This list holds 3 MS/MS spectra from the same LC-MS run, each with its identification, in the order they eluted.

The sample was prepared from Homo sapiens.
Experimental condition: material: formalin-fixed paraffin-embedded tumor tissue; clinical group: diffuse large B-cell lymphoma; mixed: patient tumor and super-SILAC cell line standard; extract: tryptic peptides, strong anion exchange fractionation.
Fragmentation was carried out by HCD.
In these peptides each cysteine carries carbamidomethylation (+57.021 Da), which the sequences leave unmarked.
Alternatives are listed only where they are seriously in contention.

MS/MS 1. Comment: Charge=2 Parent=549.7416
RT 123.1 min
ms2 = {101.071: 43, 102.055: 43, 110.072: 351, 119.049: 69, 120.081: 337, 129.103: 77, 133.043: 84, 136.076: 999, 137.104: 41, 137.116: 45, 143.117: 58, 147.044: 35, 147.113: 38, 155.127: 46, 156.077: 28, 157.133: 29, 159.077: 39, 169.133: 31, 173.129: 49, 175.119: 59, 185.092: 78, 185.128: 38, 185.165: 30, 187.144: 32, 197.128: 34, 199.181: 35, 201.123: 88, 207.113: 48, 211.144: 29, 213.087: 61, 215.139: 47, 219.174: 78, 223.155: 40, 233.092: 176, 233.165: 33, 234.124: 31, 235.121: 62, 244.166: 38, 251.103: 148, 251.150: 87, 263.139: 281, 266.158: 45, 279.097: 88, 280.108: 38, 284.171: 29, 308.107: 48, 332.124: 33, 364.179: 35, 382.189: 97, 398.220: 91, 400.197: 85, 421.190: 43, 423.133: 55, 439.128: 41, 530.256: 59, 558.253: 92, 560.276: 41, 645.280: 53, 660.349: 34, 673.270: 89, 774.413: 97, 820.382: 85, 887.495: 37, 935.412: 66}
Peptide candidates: {"YDCFLHPF": "probable"}
Monoisotopic mass: 1097.4641 Da
Interpreted peaks: immonium H = 110.072, immonium F = 120.081, immonium C(cam) = 133.043, immonium Y = 136.076, int. LH-CO = 223.155, int. HP = 235.121, a2 = 251.103, int. LH = 251.150, y2 = 263.139, b2 = 279.097, int. CF = 308.107, y3-H2O = 382.189, int. FLH = 398.220, y3 = 400.197, int. CFL = 421.190, int. DCF = 423.133, b3 = 439.128, int. CFLH = 558.253, y5 = 660.349, y6 = 820.382, y7 = 935.412

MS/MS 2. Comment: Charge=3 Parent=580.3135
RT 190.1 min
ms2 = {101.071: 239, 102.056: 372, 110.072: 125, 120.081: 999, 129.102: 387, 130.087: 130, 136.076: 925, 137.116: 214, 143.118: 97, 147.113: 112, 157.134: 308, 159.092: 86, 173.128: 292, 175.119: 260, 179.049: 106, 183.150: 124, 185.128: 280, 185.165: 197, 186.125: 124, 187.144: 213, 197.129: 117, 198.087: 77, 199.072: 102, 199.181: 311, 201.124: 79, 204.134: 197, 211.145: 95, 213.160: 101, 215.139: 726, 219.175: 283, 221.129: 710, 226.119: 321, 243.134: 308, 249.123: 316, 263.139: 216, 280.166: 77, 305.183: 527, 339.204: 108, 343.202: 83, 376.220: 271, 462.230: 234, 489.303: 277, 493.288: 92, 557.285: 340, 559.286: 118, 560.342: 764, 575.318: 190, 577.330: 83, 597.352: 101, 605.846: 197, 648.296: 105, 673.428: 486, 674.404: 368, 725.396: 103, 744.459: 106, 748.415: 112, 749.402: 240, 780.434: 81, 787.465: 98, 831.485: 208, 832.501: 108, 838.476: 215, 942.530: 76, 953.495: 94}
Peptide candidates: {"TFSTTGALESAIAIATGK": "confident"}
Monoisotopic mass: 1737.9149 Da
Protein: Pro-cathepsin H (CTSH, P09668)
Interpreted peaks: immonium E = 102.056, immonium F = 120.081, y1-H2O = 129.102, y1-NH3 = 130.087, y1 = 147.113, y2-H2O = 186.125, y2 = 204.134, a2 = 221.129, b2 = 249.123, y3 = 305.183, y4 = 376.220, y5 = 489.303, y6 = 560.342, b7-H2O = 648.296, y7 = 673.428, y8 = 744.459, y9 = 831.485, y10-H2O = 942.530

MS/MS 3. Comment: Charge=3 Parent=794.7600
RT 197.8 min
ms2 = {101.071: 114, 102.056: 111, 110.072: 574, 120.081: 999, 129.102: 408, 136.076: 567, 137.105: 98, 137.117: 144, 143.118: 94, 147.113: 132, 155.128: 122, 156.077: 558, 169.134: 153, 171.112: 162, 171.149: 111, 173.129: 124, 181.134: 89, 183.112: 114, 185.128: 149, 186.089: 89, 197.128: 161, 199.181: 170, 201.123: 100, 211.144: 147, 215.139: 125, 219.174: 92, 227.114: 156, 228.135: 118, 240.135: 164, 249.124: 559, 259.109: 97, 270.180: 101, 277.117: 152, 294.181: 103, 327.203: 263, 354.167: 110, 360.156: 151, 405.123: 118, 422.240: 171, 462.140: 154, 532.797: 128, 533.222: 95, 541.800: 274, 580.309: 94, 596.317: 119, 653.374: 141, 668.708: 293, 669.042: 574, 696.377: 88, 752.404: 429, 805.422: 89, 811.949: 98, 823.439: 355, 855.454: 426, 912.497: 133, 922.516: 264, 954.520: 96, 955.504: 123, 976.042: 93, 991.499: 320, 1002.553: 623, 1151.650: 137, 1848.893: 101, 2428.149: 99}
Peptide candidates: {"EFTPPVQAAYQKVVAGVANALAH as its M+1 isotope": "probable"}
Monoisotopic mass: 2380.2539 Da
Protein: Hemoglobin subunit beta (HBB, P68871)
Interpreted peaks: immonium Q = 101.071, a1 = 102.056, immonium H = 110.072, immonium F = 120.081, immonium Y = 136.076, int. VA-CO = 143.118, y1 = 156.077, int. PV-CO = 169.134, int. VA = 171.112, int. AL = 185.128, int. AN = 186.089, int. PV = 197.128, y2 = 227.114, int. VQ = 228.135, a2 = 249.124, b2-H2O = 259.109, int. VVA = 270.180, b2 = 277.117, int. PPV = 294.181, int. VVAG = 327.203, b3-H2O = 360.156, int. PPVQ = 422.240, y6 = 596.317, y20^3+ = 668.708, y20^3+ iso1 = 669.042, y8 = 752.404, y9 = 823.439, y10 = 922.516, y20^2+ = 1002.553